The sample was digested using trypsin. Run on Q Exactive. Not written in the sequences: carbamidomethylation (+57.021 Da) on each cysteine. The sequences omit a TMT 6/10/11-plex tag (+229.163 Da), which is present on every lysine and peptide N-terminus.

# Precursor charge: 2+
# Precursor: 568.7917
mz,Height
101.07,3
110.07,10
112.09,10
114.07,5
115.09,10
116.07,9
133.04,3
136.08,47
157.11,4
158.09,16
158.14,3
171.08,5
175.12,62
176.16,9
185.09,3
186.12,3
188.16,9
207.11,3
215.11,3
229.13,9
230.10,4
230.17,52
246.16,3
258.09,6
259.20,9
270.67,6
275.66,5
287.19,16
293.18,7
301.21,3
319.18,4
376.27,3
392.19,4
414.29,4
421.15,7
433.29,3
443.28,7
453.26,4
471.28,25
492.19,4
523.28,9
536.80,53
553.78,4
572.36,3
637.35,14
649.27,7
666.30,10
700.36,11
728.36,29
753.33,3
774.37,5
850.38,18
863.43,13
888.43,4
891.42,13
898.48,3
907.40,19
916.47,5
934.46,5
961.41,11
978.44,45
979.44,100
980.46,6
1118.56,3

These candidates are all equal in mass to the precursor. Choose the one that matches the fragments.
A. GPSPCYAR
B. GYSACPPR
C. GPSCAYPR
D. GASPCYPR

The answer is A.

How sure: near certain
Fragment annotation: imm(R-NH3) 112.09, imm(C(cam)) 133.04, imm(Y) 136.08, y1-H2O 157.11, y1-NH3 158.09, y1 175.12, y2-NH3 229.13, whole tag 230.17, y2 246.16, a1 259.20, b1 287.19, y3-NH3 392.19, int(PCY) 421.15, a3 443.28, b3-H2O 453.26, b3 471.28, int(PCYA) 492.19, y5-NH3 649.27, y5 666.30, a5 700.36, b5 728.36, y6 753.33, y7 850.38, a6 863.43, b6 891.42